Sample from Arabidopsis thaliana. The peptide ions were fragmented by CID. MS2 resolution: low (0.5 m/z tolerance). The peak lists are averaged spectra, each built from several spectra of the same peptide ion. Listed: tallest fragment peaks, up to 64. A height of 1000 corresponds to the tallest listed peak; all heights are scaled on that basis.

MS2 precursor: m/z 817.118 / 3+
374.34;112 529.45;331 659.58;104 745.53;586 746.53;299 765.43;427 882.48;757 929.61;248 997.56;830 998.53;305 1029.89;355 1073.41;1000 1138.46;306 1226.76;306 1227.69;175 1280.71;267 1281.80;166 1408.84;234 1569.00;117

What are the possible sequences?
[+304.2054]-SYPIYIGAGLLDHSELLQR
ID confidence: very strong

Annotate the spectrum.
| m/z | ion |
|---|---|
| 529.45 | y4 |
| 745.53 | y6 |
| 882.48 | y7 |
| 997.56 | y8 |
| 1280.71 | y11 |
| 1408.84 | y13 |
| 1029.89 | y18 2+ |
| 765.43 | b4 |
| 1226.76 | b9 |
| 1138.46 | b18 2+ |
| 374.34 | b4-H2O 2+ |
| 746.53 | y6 isotope |
| 998.53 | y8 isotope |
| 1227.69 | b9 isotope |
| 1281.80 | y11 isotope |

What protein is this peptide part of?
3-dehydroquinate synthase, chloroplastic (DHQS, Q8VYV7), residues 89 to 107.